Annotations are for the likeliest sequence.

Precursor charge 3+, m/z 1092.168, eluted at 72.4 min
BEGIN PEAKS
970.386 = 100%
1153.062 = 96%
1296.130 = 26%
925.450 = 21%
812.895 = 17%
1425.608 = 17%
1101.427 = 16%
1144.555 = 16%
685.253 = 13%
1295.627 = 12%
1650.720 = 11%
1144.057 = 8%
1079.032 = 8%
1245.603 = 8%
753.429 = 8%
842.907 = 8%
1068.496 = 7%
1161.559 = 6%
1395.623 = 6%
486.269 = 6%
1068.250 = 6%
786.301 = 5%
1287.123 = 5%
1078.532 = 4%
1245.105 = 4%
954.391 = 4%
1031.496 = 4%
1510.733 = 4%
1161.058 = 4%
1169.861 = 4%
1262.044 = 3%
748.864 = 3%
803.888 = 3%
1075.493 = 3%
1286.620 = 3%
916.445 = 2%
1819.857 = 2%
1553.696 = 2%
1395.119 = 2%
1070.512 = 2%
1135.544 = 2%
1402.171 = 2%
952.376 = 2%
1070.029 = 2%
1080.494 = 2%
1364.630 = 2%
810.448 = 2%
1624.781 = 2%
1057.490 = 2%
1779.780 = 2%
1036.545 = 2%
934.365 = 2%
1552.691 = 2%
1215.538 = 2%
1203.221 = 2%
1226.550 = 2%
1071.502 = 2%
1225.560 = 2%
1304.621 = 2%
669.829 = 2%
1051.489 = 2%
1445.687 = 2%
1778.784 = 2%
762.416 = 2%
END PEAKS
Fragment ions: 486.27 b4; 669.83 b13^2+; 685.25 y6; 748.86 b15^2+; 753.43 b7; 786.30 y7; 803.89 b17-H2O^2+; 810.45 b8; 812.90 b17^2+; 916.45 b19-H2O^2+; 925.45 b19^2+; 952.38 y9-H2O; 970.39 y9; 1036.55 b10; 1078.53 b22-H2O^2+; 1079.03 b22-NH3^2+; 1101.43 y10; 1144.06 b23-H2O^2+; 1144.56 b23-NH3^2+; 1153.06 b23^2+; 1245.11 b25^2+; 1245.60 b25^2+ iso1; 1286.62 b26-H2O^2+; 1287.12 b26-NH3^2+; 1295.63 b26^2+; 1296.13 b26^2+ iso1; 1425.61 y13; 1624.78 b17; 1650.72 y15; 1778.78 y17; 1779.78 y17 iso1
Top hit: VRTEPGIGPEGNMGTGAPQPNLMPSTPDSGM[Oxidation]Y
ID confidence: strong
Other contenders: none in contention
Modifications: oxidation on M31 | Monoisotopic mass: 3273.4740 Da | Intensity explained: 81% | Backbone bonds with an ion: 12 of 31 | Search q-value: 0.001 | Source protein: AT-rich interactive domain-containing protein 1A (Arid1a, A2BH40) | Stretches of unproven order: V1-E4, P5-I7, P9-E10, G11-M13, G14-T15, G16-A17, P18-Q19, P20-L22, P24-S25, P27-Y32

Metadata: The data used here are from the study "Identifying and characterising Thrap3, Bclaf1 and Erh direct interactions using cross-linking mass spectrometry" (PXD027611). The sample is from Mus musculus. Recorded for this sample: strain: mouse embryonic stem cells; material: nuclear extract; treatment: DSSO cross-linking; extract: anti-ARID1A immunoprecipitation, high-pH reversed-phase fractionated. Proteolysis: trypsin. The mass spectrometer used was Orbitrap Fusion Lumos, with CID as the fragmentation method.